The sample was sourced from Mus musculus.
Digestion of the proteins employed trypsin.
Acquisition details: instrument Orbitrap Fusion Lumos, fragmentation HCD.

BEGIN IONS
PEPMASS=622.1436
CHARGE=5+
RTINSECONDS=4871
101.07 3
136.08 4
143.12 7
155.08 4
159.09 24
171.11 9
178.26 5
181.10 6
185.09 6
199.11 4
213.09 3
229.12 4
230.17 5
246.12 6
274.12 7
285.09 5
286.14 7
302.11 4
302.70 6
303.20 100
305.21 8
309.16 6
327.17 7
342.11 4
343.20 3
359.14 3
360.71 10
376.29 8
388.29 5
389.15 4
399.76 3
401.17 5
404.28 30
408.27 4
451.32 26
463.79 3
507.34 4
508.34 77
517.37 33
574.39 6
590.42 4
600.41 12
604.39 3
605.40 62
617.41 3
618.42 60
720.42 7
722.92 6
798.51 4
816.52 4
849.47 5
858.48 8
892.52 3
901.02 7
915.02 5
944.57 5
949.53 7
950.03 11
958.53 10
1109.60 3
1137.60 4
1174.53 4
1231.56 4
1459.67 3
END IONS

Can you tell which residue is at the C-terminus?
It is lysine (K).

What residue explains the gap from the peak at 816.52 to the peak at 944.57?
Gap: 128.05 | Match: glutamine (Q) | Residue mass: 128.06

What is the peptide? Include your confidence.
[TMTpro]-VLTPTQVMNRPSSISWDGLDPGK[TMTpro] (confidence 0.99)

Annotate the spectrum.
[(101.07, "imm(Q)"), (143.12, "int. GL-CO"), (155.08, "int. PG"), (159.09, "imm(W)"), (171.11, "int. GL"), (181.10, "int. TP-H2O"), (185.09, "int. PS"), (199.11, "int. TP"), (213.09, "int. DP"), (229.12, "int. LD"), (246.12, "int. SW-CO"), (274.12, "int. SW"), (286.14, "int. DGL"), (302.11, "int. WD"), (303.20, "y3(2+)"), (305.21, "whole tag"), (309.16, "int. PTQ-H2O"), (327.17, "int. PTQ"), (359.14, "int. WDG"), (360.71, "y4(2+)"), (376.29, "a1"), (389.15, "int. SWD"), (401.17, "int. DGLD"), (404.28, "b1"), (451.32, "y1"), (508.34, "y2"), (517.37, "b2"), (590.42, "a3"), (600.41, "b3-H2O"), (605.40, "y3"), (618.42, "b3"), (720.42, "y4"), (722.92, "b10(2+)"), (798.51, "b5-H2O"), (816.52, "b5"), (849.47, "b13-H2O(2+)"), (858.48, "b13(2+)"), (915.02, "b14(2+)"), (944.57, "b6"), (949.53, "b15-H2O(2+)"), (950.03, "b15-H2O(2+) 13C"), (958.53, "b15(2+)"), (1137.60, "b18(2+)")]

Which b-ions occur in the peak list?
b1, b2, b3, b5, b6, b10, b13, b14, b15 and b18.